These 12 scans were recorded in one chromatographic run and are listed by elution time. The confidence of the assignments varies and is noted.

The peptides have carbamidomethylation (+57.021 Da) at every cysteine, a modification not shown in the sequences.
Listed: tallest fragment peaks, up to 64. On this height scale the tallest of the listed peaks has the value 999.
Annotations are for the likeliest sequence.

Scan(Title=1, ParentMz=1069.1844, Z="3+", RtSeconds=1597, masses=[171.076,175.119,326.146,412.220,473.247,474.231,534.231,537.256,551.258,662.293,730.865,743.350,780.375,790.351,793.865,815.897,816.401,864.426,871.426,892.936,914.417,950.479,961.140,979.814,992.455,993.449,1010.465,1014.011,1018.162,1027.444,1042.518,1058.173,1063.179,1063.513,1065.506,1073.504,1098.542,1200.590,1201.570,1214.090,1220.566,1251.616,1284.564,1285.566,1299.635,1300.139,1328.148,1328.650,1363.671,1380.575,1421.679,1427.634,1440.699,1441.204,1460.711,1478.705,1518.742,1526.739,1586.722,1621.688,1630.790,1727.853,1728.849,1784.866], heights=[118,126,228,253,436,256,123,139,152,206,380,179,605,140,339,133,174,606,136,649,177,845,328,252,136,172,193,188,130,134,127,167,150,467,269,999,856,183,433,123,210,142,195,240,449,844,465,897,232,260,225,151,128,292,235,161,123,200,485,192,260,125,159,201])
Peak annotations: 175.12 -> y1; 473.25 -> y4; 780.38 -> y7; 950.48 -> y9; 1065.51 -> y10; 1363.67 -> y13; 1460.71 -> y14; 730.87 -> y14^2; 1630.79 -> y16; 815.90 -> y16^2; 1727.85 -> y17; 864.43 -> y17^2; 1784.87 -> y18; 892.94 -> y18^2; 1098.54 -> y22^2; 1200.59 -> y24^2; 1299.64 -> y26^2; 1328.15 -> y27^2; 1440.70 -> y29^2; 979.81 -> y30^3; 326.15 -> b4; 551.26 -> b6; 1010.47 -> b11; 1421.68 -> b15; 1478.71 -> b16; 534.23 -> b6-17; 992.46 -> b11-18; 993.45 -> b11-17; 1063.18 -> parent-18^3; 1063.51 -> parent-17^3; 171.08 -> internal P[Oxidation]G; 412.22 -> internal P[Oxidation]GP[Oxidation]K; 816.40 -> y16^2 isotope; 1300.14 -> y26^2 isotope; 1328.65 -> y27^2 isotope; 1441.20 -> y29^2 isotope; 1728.85 -> y17 isotope
Potential peptides: {"GPNGPQGPTGFP[Oxidation]GP[Oxidation]KGPP[Oxidation]GPP[Oxidation]GKDGLP[Oxidation]GHP[Oxidation]GQR": "speculative, 35%"}

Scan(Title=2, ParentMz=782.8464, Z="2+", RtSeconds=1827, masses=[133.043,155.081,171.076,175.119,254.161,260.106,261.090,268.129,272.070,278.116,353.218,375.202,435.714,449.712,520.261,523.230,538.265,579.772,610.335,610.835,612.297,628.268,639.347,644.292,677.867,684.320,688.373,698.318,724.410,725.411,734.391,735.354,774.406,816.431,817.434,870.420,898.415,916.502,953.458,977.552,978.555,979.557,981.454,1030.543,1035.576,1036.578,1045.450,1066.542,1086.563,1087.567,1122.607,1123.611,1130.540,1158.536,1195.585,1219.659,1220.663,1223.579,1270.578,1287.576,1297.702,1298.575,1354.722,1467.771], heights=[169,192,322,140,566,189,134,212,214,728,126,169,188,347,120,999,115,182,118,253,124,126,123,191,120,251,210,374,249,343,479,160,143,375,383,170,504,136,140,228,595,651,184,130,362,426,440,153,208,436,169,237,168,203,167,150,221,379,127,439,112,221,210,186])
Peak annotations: 278.12 -> y2; 254.16 -> b2; 520.26 -> b4; 735.35 -> b7; 898.42 -> b8; 449.71 -> b8^2; 1045.45 -> b9; 523.23 -> b9^2; 1158.54 -> b10; 579.77 -> b10^2; 1287.58 -> b11; 644.29 -> b11^2; 260.11 -> y2-18; 981.45 -> b9-64; 1223.58 -> b11-64; 870.42 -> a8; 1130.54 -> a10; 133.04 -> C(cam) immonium
Potential peptides: {"RPHETGGYM[Oxidation]LECV": "firm, 99%"}
Mods: oxidation on M9
Intensity explained: 36%
Protein match: Fibronectin (FN1, P02751)
Residues the ladder does not order: R1-P2, H3-E4, T5-G7, C12-V13

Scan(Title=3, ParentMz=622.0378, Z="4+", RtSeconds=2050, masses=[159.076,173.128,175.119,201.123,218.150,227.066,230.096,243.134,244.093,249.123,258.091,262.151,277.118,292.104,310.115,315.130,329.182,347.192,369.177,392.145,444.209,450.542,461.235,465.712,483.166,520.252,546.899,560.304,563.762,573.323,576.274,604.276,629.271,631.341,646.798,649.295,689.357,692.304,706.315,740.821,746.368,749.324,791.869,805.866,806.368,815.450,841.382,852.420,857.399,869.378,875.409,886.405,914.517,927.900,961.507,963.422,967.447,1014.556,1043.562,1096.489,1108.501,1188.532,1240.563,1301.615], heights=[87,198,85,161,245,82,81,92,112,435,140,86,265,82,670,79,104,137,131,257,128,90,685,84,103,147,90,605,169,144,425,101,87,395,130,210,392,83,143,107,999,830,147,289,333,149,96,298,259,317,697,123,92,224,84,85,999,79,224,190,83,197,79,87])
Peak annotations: 218.15 -> y2; 347.19 -> y3; 461.24 -> y4; 560.30 -> y5; 631.34 -> y6; 746.37 -> y7; 875.41 -> y8; 310.12 -> b3; 520.25 -> b5; 649.30 -> b6; 706.32 -> b7; 869.38 -> b8; 563.76 -> b10^2; 692.30 -> b12^2; 749.32 -> b14^2; 805.87 -> b15^2; 927.90 -> b17^2; 963.42 -> b18^2; 201.12 -> y2-17; 329.18 -> y3-18; 444.21 -> y4-17; 857.40 -> y8-18; 292.10 -> b3-18; 1108.50 -> b10-18; 841.38 -> a8; 230.10 -> internal PC-28; 243.13 -> internal LE; 244.09 -> internal NE; 258.09 -> internal PC; 315.13 -> internal NEA; 806.37 -> b15^2 isotope
Potential peptides: {"DGHPLEGYKEPCGGLEDAVNEAK": "firm, 99%"}
Mods: only the fixed ones
Intensity explained: 59%
Protein match: Collagen alpha-1(VI) chain (COL6A1, P12109)
Residues the ladder does not order: D1-H3, P4-L5, K9-E10, P11-C12, A22-K23

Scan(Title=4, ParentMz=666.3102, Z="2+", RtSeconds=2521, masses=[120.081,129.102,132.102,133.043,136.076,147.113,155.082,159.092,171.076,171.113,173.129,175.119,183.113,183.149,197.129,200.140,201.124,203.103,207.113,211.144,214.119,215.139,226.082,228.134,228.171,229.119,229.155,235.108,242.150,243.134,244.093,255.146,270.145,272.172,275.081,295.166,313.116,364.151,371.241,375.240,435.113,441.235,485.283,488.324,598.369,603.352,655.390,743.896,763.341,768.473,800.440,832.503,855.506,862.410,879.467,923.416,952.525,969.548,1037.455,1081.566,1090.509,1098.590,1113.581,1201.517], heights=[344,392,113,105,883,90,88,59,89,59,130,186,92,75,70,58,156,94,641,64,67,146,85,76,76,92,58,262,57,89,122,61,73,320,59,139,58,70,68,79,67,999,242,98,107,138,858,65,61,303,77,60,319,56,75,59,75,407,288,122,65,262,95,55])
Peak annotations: 132.10 -> y1; 295.17 -> y2; 228.17 -> b2; 375.24 -> b3; 488.32 -> b4; 603.35 -> b5; 923.42 -> b7; 1037.46 -> b8; 211.14 -> b2-17; 435.11 -> internal CCN; 120.08 -> F immonium; 133.04 -> C(cam) immonium; 136.08 -> Y immonium
Potential peptides: {"KVFLDCCNYI": "good, 95%"}
Mods: only the fixed ones
Intensity explained: 23%
Protein match: Complement C3 (C3, P01024)
Residues the ladder does not order: K1-V2

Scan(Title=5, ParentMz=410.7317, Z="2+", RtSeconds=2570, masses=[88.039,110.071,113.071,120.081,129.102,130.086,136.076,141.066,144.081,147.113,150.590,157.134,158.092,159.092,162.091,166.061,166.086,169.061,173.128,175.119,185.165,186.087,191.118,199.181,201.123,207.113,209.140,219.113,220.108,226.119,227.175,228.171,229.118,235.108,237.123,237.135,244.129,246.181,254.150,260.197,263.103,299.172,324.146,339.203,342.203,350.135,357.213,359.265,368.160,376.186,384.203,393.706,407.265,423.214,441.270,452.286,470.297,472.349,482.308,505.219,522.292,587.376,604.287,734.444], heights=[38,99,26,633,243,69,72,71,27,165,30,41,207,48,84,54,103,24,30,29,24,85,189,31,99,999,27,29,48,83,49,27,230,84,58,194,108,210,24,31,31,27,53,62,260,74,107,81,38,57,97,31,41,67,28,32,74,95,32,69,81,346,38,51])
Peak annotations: 147.11 -> y1; 260.20 -> y2; 407.27 -> y3; 186.09 -> b2; 129.10 -> y1-18; 130.09 -> y1-17; 169.06 -> b2-17; 158.09 -> a2; 120.08 -> F immonium
Potential peptides: {"NAEVFLK": "speculative, 20%", "AGGEFLVK": "speculative, 10%"}
The evidence is split between these peptides.

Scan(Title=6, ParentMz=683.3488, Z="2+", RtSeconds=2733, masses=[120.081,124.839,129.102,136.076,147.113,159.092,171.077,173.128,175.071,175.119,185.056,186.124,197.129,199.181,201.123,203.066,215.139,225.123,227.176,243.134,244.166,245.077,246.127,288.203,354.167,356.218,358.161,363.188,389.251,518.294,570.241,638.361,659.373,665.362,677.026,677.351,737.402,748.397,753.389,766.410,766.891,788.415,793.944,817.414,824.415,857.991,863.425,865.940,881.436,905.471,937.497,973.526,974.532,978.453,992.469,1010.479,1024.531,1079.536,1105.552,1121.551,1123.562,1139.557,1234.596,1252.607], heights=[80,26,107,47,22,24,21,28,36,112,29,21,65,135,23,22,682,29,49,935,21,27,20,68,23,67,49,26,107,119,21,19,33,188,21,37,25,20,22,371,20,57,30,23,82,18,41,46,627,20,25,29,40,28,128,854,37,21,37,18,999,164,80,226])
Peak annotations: 175.12 -> y1; 288.20 -> y2; 389.25 -> y3; 518.29 -> y4; 665.36 -> y5; 766.41 -> y6; 881.44 -> y7; 1010.48 -> y8; 1123.56 -> y9; 1252.61 -> y10; 243.13 -> b2; 356.22 -> b3; 748.40 -> y6-18; 863.43 -> y7-18; 992.47 -> y8-18; 1105.55 -> y9-18; 1234.60 -> y10-18; 225.12 -> b2-18; 215.14 -> a2; 245.08 -> internal ED; 358.16 -> internal IED; 120.08 -> F immonium
Potential peptides: {"IEIEDTFETLR": "firm, 99%"}
Mods: none
Intensity explained: 79%
Protein match: Transforming growth factor-beta-induced protein ig-h3 (TGFBI, Q15582)
Residues the ladder does not order: none

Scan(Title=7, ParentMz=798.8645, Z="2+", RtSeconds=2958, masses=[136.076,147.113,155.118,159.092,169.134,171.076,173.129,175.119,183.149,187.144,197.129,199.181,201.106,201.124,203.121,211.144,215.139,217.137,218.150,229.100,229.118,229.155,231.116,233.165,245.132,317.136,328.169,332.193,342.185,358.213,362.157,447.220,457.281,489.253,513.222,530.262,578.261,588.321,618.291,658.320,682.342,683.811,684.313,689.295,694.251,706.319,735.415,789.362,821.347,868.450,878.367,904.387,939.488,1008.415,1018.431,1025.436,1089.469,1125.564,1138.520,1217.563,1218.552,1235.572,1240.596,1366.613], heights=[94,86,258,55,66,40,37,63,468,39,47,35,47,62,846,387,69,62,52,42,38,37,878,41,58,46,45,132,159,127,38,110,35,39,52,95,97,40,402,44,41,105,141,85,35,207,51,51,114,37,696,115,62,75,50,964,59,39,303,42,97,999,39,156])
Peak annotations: 147.11 -> y1; 218.15 -> y2; 332.19 -> y3; 447.22 -> y4; 578.26 -> y5; 706.32 -> y6; 821.35 -> y7; 878.37 -> y8; 1025.44 -> y9; 513.22 -> y9^2; 1138.52 -> y10; 1235.57 -> y11; 618.29 -> y11^2; 1366.61 -> y12; 683.81 -> y12^2; 231.12 -> b2; 362.16 -> b3; 201.12 -> y2-17; 689.30 -> y6-17; 1008.42 -> y9-17; 1217.56 -> y11-18; 1218.55 -> y11-17; 203.12 -> a2; 183.15 -> internal PL-28; 201.11 -> internal MP-28; 211.14 -> internal PL; 229.10 -> internal MP; 342.19 -> internal MPL; 358.21 -> internal PLF; 489.25 -> internal MPLF; 530.26 -> internal PLFGD; 658.32 -> internal PLFGDQ; 684.31 -> y12^2 isotope
Potential peptides: {"VMMPLFGDQMDNAK": "firm, 99%"}
Mods: none
Intensity explained: 82%
Residues the ladder does not order: V1-M2

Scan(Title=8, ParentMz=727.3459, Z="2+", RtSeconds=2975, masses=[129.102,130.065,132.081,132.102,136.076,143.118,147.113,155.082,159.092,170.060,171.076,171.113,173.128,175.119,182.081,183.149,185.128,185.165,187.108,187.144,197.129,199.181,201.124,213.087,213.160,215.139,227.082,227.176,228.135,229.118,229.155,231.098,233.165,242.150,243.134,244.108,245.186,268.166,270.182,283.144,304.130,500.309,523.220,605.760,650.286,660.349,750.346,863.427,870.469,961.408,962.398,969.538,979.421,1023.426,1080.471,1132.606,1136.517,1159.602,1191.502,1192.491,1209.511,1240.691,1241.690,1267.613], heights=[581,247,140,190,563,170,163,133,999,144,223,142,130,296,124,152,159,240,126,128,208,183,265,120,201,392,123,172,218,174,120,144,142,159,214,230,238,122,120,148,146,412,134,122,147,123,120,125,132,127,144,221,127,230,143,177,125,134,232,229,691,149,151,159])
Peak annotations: 132.10 -> y1; 245.19 -> y2; 1267.61 -> y11; 244.11 -> b2; 979.42 -> b8; 1080.47 -> b9; 1209.51 -> b10; 227.18 -> y2-18; 961.41 -> b8-18; 962.40 -> b8-17; 1191.50 -> b10-18; 1192.49 -> b10-17; 159.09 -> W immonium
Potential peptides: {"WGTDEDKFTEIL": "firm, 99%"}
Mods: none
Intensity explained: 28%
Protein match: Annexin A3 (ANXA3, P12429)
Residues the ladder does not order: T3-F8

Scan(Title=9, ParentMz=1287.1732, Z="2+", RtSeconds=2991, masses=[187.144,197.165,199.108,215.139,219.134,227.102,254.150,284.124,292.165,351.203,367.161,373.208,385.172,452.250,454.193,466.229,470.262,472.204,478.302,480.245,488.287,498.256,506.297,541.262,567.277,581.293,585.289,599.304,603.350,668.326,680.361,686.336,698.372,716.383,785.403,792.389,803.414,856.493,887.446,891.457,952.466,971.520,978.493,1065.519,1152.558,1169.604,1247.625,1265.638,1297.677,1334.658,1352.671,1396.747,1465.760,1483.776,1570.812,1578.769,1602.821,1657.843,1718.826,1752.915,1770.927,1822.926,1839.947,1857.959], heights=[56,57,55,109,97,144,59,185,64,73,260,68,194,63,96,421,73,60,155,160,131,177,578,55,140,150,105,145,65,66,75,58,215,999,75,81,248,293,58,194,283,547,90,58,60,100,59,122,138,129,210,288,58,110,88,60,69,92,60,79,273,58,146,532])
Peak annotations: 219.13 -> y2; 716.38 -> y7; 803.41 -> y8; 1602.82 -> y16; 292.17 -> b2; 506.30 -> b4; 603.35 -> b5; 856.49 -> b8; 971.52 -> b9; 1297.68 -> b12; 1396.75 -> b13; 1483.78 -> b14; 1570.81 -> b15; 1657.84 -> b16; 1770.93 -> b17; 1857.96 -> b18; 698.37 -> y7-18; 785.40 -> y8-18; 488.29 -> b4-18; 1465.76 -> b14-18; 1752.92 -> b17-18; 1839.95 -> b18-18; 478.30 -> a4; 187.14 -> internal TL-28; 199.11 -> internal PT; 215.14 -> internal TL; 227.10 -> internal PE; 254.15 -> internal PGV; 284.12 -> internal PEG; 351.20 -> internal PPGV; 373.21 -> internal GTLT; 385.17 -> internal PEGT; 466.23 -> internal PPGVD; 498.26 -> internal PEGTL; 567.28 -> internal PGVDPT; 599.30 -> internal PEGTLT
Potential peptides: {"KYTLPPGVDPTQVSSSLSPEGTLTV": "firm, 99%"}
Mods: none
Intensity explained: 71%
Protein match: Heat shock protein beta-1 (HSPB1, P04792)
Residues the ladder does not order: K1-Y2, T3-L4, P6-V8, P10-Q12, P19-L23, T24-V25

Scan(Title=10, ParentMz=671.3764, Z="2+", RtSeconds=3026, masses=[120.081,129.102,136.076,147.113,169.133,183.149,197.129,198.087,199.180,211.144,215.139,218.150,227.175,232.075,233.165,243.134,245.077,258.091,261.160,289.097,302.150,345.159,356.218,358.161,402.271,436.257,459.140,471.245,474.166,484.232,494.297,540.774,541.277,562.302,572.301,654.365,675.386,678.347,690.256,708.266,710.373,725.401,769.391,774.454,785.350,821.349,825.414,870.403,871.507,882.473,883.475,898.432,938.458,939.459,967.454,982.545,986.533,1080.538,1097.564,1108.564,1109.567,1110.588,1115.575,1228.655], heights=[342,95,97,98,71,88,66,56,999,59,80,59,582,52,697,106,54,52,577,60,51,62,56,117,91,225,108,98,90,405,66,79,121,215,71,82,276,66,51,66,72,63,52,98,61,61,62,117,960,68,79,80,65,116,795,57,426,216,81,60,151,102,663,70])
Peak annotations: 147.11 -> y1; 218.15 -> y2; 402.27 -> y4; 562.30 -> y5; 675.39 -> y6; 774.45 -> y7; 871.51 -> y8; 436.26 -> y8^2; 986.53 -> y9; 1115.58 -> y10; 1228.66 -> y11; 227.18 -> b2; 356.22 -> b3; 471.25 -> b4; 129.10 -> y1-18; 1097.56 -> y10-18; 199.18 -> a2; 169.13 -> internal PV-28; 197.13 -> internal PV; 215.14 -> internal LE-28; 232.08 -> internal CA; 243.13 -> internal LE; 245.08 -> internal ED; 345.16 -> internal LCA; 358.16 -> internal LED; 541.28 -> internal PVLCA; 654.37 -> internal PVLCAL
Potential peptides: {"LLEDPVLCALAK": "firm, 99%"}
Mods: only the fixed ones
Intensity explained: 52%
Residues the ladder does not order: A9-L10

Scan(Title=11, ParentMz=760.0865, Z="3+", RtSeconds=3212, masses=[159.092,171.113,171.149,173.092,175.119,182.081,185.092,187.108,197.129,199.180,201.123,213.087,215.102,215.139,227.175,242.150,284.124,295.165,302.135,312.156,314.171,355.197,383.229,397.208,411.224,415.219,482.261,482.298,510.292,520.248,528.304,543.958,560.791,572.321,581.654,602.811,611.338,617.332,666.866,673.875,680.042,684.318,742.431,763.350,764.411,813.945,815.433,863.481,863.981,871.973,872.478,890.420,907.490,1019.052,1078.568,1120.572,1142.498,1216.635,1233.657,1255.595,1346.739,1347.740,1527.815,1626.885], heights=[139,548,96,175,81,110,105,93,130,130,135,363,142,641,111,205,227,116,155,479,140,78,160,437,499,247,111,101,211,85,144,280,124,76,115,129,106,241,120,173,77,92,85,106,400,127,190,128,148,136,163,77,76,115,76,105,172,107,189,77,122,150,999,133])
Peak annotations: 182.08 -> y1; 295.17 -> y2; 1216.64 -> y10; 1527.82 -> y13; 764.41 -> y13^2; 1626.89 -> y14; 813.95 -> y14^2; 863.48 -> y15^2; 1019.05 -> y18^2; 171.11 -> b2; 242.15 -> b3; 284.12 -> internal APD; 312.16 -> internal PDV; 314.17 -> internal DVV; 411.22 -> internal PDVV; 510.29 -> internal PDVVV; 863.98 -> y15^2 isotope
Potential peptides: {"VAAPDVVVPTLDTVRHEALLY": "good, 90%"}
Mods: none
Intensity explained: 40%
Protein match: Cytoplasmic dynein 1 heavy chain 1 (DYNC1H1, Q14204)
Residues the ladder does not order: V1-A2, P4-V6, P9-L11, D12-L19

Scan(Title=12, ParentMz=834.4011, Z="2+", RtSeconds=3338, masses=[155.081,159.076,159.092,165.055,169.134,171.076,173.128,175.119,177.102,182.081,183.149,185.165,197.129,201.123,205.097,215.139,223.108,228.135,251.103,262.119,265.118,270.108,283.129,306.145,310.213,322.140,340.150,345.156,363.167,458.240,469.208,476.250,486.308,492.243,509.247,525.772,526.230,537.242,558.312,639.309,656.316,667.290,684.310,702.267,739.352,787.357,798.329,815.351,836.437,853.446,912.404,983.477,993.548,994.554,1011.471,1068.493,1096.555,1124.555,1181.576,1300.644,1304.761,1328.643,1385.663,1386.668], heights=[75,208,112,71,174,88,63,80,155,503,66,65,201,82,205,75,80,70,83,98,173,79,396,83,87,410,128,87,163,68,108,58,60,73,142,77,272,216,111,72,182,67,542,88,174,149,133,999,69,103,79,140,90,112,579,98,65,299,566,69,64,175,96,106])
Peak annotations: 182.08 -> y1; 283.13 -> y2; 340.15 -> y3; 853.45 -> y8; 228.14 -> b2; 537.24 -> b5; 684.31 -> b6; 815.35 -> b7; 912.40 -> b8; 1011.47 -> b9; 1124.56 -> b10; 1181.58 -> b11; 1328.64 -> b12; 1385.66 -> b13; 265.12 -> y2-18; 322.14 -> y3-18; 469.21 -> y4-18; 526.23 -> y5-18; 639.31 -> y6-18; 667.29 -> b6-17; 798.33 -> b7-17; 656.32 -> b12-17^2; 509.25 -> a5; 787.36 -> a7; 983.48 -> a9; 1096.56 -> a10; 1300.64 -> a12; 159.08 -> internal GT; 169.13 -> internal PV-28; 177.10 -> internal GF-28; 197.13 -> internal PV; 205.10 -> internal GF; 262.12 -> internal GFG; 306.15 -> internal FGT; 310.21 -> internal PVL; 363.17 -> internal GFGT; 1386.67 -> b13 isotope
Potential peptides: {"LNDGHFMPVLGFGTY": "firm, 99%"}
Mods: none
Intensity explained: 79%
Residues the ladder does not order: L1-N2, D3-H5

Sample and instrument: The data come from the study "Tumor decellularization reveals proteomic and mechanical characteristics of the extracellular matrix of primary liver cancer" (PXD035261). The sample was prepared from Homo sapiens. The study characterizes the extracellular matrix of primary liver cancers (hepatocellular carcinoma and cholangiocarcinoma) by decellularizing tumor and adjacent liver tissue and profiling the matrix proteome, alongside mechanical testing. Tumor and adjacent non-tumor matrix scaffolds from patients were analyzed by label-free proteomics, some with repeat injections. The protein sample was treated with trypsin for digestion. The instrument in this experiment was Orbitrap Fusion Lumos; ions were fragmented by HCD.